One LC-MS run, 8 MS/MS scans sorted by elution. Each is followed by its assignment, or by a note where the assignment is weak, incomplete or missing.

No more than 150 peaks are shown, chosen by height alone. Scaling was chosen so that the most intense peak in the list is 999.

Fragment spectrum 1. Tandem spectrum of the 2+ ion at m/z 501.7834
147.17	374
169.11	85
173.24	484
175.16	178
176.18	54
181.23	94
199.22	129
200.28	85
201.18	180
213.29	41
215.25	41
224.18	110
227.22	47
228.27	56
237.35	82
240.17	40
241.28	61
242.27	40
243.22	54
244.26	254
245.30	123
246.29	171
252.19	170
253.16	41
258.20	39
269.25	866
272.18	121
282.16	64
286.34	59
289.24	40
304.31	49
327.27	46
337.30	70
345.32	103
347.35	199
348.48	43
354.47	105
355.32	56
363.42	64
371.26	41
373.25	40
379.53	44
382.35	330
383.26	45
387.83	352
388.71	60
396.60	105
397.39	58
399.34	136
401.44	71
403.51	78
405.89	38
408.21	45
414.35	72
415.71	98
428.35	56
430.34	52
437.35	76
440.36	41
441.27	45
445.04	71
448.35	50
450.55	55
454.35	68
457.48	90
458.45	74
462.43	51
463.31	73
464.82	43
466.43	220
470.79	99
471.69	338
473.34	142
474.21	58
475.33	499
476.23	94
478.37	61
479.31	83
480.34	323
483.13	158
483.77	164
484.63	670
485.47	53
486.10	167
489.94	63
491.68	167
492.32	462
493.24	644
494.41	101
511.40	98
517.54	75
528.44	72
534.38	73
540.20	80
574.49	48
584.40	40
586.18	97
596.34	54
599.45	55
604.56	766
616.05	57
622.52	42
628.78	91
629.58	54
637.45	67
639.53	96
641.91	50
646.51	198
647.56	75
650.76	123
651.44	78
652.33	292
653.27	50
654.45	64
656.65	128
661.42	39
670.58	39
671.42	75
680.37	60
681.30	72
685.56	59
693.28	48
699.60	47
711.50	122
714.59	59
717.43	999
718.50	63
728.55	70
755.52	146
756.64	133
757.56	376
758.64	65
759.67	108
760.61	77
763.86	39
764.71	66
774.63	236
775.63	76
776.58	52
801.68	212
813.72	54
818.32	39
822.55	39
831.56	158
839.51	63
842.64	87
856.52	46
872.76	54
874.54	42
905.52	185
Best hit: [+43.0058]-KNLEQTVK - fair, 65%; or K[+43.0058]NLEQTVK - speculative, 25%
Annotation (first sequence): y1 = 147.17, y2 = 246.29, y3 = 347.35, y4 = 475.33, y5 = 604.56, y6 = 717.43, y7 = 831.56, b2 = 286.34, b3 = 399.34, b4 = 528.44, b6 = 757.56, b7 = 856.52, b2-NH3 = 269.25, b3-NH3 = 382.35, b4-NH3 = 511.40, b7-NH3 = 839.51, a2 = 258.20, p-H2O++ = 493.24, b3-NH3 13C = 383.26, y4 13C = 476.23, y6 13C = 718.50, b6 13C = 758.64

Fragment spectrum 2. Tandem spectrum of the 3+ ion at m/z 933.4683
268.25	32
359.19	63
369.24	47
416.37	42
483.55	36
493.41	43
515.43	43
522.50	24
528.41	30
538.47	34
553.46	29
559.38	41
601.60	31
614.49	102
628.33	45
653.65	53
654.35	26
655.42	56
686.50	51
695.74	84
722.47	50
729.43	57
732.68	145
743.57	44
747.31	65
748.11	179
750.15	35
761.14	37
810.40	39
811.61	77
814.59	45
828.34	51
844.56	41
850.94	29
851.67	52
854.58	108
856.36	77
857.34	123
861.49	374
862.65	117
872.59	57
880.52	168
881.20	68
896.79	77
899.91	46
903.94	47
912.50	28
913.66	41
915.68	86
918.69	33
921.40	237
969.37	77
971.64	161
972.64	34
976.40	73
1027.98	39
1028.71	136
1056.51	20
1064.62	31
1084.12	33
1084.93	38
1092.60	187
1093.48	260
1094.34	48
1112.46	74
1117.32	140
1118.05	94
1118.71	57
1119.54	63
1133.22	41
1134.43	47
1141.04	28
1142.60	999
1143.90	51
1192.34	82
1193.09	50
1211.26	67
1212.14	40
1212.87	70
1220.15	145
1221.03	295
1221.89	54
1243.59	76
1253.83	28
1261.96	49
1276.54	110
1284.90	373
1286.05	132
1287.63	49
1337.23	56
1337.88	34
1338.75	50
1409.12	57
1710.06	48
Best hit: TRVGVVQYSSDTRTEFNLNQYYR isolated at M+2 - tentative, 55%; or TRVGVVQ[+0.9840]YSSDTRTEFNLNQYYR isolated at M+1 - speculative, 35%
Annotation (first sequence): y6 = 856.36, y8 = 1117.32, y14++ = 903.94, y16++ = 1028.71, y17++ = 1093.48, y18++ = 1142.60, y19++ = 1192.34, b7-H2O = 722.47, b12-NH3 = 1276.54, y20++ or b21-H2O++ = 1221.03

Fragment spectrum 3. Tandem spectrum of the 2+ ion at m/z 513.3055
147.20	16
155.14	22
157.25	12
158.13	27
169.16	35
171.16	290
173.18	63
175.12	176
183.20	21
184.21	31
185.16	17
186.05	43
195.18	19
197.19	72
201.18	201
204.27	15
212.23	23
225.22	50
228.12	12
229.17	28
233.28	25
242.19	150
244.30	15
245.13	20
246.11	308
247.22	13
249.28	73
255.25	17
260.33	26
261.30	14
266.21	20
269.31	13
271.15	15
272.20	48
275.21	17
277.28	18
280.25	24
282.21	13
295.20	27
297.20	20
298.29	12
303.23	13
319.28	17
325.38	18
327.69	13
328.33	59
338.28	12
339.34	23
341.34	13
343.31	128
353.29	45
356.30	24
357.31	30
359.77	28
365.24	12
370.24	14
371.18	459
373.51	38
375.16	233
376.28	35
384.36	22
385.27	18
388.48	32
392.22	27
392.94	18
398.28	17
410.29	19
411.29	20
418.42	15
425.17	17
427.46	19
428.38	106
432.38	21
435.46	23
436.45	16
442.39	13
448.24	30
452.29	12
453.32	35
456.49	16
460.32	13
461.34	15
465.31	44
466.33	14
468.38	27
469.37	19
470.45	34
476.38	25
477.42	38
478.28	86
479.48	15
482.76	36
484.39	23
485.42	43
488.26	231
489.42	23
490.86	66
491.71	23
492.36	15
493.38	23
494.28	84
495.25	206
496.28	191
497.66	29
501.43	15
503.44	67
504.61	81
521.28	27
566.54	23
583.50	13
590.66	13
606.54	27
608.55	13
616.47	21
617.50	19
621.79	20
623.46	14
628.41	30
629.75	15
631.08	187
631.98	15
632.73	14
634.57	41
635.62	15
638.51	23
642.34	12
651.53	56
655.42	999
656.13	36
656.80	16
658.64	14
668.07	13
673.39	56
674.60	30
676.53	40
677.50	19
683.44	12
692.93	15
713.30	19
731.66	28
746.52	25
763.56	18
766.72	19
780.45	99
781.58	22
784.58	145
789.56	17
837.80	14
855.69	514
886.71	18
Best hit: AVAEPGIQLK - fair, 80%
Annotation: y2 = 260.33, y6 = 655.42, y7 = 784.58, y8 = 855.69, y8++ = 428.38, y9++ = 478.28, b2 = 171.16, b3 = 242.19, b4 = 371.18, b5 = 468.38, y4-NH3 = 484.39, b4-H2O = 353.29, a4 = 343.31, p-H2O++ = 504.61

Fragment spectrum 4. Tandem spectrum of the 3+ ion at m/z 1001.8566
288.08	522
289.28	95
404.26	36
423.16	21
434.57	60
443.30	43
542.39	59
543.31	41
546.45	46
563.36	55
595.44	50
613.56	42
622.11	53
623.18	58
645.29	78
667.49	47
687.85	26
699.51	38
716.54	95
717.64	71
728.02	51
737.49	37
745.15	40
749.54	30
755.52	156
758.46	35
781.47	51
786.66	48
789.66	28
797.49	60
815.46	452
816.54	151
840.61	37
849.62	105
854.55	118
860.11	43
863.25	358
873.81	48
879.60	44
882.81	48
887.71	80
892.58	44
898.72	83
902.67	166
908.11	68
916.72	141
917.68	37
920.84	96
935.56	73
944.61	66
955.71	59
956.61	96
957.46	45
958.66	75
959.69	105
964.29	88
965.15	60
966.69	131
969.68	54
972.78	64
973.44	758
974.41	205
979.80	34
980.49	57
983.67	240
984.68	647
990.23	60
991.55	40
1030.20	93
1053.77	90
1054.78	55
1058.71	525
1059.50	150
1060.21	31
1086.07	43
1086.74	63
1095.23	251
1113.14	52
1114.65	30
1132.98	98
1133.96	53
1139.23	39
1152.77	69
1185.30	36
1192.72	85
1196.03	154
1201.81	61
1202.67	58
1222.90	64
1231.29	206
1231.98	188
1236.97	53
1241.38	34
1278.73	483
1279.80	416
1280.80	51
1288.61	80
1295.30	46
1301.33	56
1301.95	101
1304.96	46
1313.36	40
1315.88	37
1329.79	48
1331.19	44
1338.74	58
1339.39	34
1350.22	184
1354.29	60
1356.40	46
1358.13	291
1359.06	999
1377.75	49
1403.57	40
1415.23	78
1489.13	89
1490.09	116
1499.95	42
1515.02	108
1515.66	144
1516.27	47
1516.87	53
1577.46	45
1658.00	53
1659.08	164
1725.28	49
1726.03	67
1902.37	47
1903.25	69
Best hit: KAQTLASDQ[+0.9840]DYRHPLPQHTVLAEDLR - tentative, 50%; or KAQTLASDQDYRHPLPQ[+0.9840]HTVLAEDLR - speculative, 15%
Annotation (first sequence): y2 = 288.08, y6 = 716.54, y9 = 1053.77, y11 = 1278.73, y16++ = 973.44, y19++ = 1152.77, y20++ = 1196.03, y21++ = 1231.98, y23++ = 1338.74, b5 = 542.39, b9 = 944.61, b13 = 1515.66, b13++ = 758.46, b15++ = 863.25, b23++ = 1301.33, b24++ = 1359.06, b25++ = 1415.23, b15-H2O++ = 854.55, y7 or b8 = 815.46, y18++ or b19++ = 1095.23, y9 13C = 1054.78, y11 13C = 1279.80

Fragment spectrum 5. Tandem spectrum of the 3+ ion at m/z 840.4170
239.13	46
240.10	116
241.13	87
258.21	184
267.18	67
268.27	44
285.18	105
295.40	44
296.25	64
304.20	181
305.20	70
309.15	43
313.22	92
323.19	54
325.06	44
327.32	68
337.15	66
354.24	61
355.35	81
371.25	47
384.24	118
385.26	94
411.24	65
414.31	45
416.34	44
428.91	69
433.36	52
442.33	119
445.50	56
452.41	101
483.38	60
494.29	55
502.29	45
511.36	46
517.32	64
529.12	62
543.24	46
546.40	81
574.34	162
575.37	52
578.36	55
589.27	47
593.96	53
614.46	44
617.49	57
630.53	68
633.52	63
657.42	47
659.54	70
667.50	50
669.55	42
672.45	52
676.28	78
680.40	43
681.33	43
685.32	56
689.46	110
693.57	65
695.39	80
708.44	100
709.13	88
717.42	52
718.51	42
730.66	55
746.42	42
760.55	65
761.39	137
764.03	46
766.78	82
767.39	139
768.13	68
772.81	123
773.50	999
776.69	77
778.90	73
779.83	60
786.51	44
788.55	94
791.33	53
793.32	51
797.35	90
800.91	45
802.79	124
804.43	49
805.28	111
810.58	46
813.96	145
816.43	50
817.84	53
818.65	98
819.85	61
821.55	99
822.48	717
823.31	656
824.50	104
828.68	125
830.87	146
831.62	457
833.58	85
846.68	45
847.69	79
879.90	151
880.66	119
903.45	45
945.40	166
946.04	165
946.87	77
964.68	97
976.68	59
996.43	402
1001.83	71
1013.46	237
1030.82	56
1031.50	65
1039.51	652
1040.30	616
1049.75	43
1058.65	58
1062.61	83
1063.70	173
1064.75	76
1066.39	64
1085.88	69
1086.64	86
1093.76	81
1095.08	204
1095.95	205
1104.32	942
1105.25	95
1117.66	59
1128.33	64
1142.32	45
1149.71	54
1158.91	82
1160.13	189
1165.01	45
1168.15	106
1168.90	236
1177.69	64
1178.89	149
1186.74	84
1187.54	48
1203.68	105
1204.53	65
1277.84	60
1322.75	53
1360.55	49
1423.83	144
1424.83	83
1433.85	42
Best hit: not identified

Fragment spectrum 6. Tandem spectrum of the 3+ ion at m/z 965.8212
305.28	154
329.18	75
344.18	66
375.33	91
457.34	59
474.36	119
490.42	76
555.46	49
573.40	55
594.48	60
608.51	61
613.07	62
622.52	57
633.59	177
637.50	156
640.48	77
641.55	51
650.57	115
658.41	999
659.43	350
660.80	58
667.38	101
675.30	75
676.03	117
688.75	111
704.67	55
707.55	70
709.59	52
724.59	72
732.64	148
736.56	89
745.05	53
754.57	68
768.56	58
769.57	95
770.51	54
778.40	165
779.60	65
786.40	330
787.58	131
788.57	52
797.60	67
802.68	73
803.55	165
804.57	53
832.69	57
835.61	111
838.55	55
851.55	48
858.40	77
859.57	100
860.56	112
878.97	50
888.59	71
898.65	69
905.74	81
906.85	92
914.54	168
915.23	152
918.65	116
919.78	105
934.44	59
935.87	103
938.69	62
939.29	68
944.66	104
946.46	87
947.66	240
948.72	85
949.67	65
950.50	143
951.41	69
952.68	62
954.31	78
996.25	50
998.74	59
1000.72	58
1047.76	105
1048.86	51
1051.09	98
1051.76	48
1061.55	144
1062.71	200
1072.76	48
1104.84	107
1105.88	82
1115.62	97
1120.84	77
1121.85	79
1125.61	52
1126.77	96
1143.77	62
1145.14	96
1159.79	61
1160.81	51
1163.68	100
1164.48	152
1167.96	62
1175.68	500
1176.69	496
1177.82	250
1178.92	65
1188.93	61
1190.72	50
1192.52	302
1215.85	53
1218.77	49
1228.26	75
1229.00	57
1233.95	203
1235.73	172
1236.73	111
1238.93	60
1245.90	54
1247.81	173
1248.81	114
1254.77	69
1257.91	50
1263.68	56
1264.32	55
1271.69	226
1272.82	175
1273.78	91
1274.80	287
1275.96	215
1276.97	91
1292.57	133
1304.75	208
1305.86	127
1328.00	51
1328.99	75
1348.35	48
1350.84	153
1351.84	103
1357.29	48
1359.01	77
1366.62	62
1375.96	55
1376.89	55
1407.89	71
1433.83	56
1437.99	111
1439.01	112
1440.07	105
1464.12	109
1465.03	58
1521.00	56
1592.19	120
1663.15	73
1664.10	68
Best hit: not identified

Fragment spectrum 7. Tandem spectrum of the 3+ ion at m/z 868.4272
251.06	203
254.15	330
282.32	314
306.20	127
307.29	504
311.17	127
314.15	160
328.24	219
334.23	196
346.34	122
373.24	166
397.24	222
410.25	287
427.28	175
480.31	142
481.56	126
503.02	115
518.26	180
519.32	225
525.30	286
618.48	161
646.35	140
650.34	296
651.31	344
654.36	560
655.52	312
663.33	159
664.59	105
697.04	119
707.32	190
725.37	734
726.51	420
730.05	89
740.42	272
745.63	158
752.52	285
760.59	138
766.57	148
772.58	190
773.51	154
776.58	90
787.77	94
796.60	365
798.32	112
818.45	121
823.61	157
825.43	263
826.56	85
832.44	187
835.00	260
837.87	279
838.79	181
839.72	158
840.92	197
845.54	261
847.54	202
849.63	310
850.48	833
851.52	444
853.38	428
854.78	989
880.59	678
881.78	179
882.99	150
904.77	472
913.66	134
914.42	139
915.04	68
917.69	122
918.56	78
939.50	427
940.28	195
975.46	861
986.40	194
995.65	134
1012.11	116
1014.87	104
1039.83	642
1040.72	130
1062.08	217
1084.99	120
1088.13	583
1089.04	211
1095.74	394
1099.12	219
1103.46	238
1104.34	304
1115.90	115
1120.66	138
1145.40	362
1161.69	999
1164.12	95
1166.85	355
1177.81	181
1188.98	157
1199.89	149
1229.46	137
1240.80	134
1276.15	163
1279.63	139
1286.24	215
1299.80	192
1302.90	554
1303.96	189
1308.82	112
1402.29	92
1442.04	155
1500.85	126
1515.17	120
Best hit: GPASPKDSPPETKRPQYSSETQSK isolated at M+1 - fair, 70%
Annotation: y14++ = 835.00, y17++ = 975.46, y20++ = 1145.40, y21++ = 1188.98, b5 = 410.25, b8 = 740.42, b14++ = 725.37

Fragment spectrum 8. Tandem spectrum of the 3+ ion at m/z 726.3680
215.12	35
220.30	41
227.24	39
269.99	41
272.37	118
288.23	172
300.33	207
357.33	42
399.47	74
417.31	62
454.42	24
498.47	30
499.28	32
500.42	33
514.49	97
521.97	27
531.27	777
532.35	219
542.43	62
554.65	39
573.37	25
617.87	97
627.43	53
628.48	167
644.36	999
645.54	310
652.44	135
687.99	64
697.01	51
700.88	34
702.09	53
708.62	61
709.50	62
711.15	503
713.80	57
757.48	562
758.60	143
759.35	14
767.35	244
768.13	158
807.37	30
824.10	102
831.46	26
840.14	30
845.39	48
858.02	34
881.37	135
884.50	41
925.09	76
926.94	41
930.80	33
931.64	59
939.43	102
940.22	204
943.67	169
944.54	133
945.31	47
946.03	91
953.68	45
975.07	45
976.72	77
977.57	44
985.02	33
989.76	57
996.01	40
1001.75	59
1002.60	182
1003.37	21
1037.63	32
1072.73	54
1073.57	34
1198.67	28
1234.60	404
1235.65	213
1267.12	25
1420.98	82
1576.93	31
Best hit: [+57.0215]-LEQAEKGYEEWLLNEIR - fair, 70%
Annotation: y2 = 288.23, y3 = 417.31, y4 = 531.27, y5 = 644.36, y6 = 757.48, y7 = 943.67, y8 = 1072.73, y13++ = 840.14, y15++ = 939.43, b2 = 300.33, b4 = 499.28, b5 = 628.48, b10 = 1234.60, b10++ = 617.87, b12++ = 767.35, b13++ = 824.10, b14++ = 881.37, b11++ or y11++ = 711.15, y4 13C = 532.35, y5 13C = 645.54, y6 13C = 758.60, y8 13C = 1073.57, b10 13C = 1235.65

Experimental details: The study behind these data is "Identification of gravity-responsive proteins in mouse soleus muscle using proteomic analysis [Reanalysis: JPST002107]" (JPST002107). Species of origin: Mus musculus. Proteolysis: trypsin. Spectra were acquired by CID fragmentation; the instrument was LTQ Orbitrap Elite. The fragment scans are low resolution (about ±0.5 m/z).